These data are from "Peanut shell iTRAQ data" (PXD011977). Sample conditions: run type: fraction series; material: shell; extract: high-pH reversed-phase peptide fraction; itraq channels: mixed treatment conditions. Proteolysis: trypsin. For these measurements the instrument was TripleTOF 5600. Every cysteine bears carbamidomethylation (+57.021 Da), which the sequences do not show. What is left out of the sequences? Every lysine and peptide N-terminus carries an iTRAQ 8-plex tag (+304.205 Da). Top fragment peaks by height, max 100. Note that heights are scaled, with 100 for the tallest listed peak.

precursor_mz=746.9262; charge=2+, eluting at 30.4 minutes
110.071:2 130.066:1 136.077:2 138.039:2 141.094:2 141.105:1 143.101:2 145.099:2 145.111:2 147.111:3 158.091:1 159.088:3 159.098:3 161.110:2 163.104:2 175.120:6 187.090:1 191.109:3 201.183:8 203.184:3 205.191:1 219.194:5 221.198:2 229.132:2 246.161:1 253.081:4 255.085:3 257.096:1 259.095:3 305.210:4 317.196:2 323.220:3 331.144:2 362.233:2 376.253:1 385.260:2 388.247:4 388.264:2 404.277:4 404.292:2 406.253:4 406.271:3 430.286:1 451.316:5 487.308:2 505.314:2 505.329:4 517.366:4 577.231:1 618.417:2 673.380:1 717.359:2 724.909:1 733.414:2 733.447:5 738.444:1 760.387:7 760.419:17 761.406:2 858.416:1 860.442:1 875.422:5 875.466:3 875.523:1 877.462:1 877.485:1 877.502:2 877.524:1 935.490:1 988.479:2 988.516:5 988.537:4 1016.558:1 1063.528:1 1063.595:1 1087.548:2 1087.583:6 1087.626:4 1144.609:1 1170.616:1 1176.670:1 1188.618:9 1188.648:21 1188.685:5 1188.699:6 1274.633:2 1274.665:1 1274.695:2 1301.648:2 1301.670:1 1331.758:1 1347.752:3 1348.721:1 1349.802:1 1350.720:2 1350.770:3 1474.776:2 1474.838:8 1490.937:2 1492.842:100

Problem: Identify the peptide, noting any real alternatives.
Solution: TVLDSGWLAAR
How sure: high, 99%

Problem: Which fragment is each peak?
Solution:
y1 +R	175.120
y2 +A	246.161
y3 +A	317.196
y4 +L	430.286
y6 +GW	673.380
y7 +S	760.419
y8 +D	875.422
y9 +L	988.516
y10 +V	1087.583
b1 +T	406.253
b2 +V	505.329
b3 +L	618.417
b4 +D	733.447
b6 +SG	877.485
b7 +W	1063.595
b8 +L	1176.670
y1-NH3	158.091
y2-NH3	229.132
y8-NH3	858.416

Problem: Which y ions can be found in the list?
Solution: y1, y2, y3, y4, y6, y7, y8, y9 and y10.

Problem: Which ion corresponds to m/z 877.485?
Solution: m/z 877.485 is assigned as b6, that is, the first 6 residues (TVLDSG), charge 1+.

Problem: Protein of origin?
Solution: Lysosomal beta A mannosidase (Ahy_B06g081053, A0A444YK12), residues 8 to 18; the same sequence is also encoded elsewhere (other genes: 2).

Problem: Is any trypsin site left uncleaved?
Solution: Count: 0.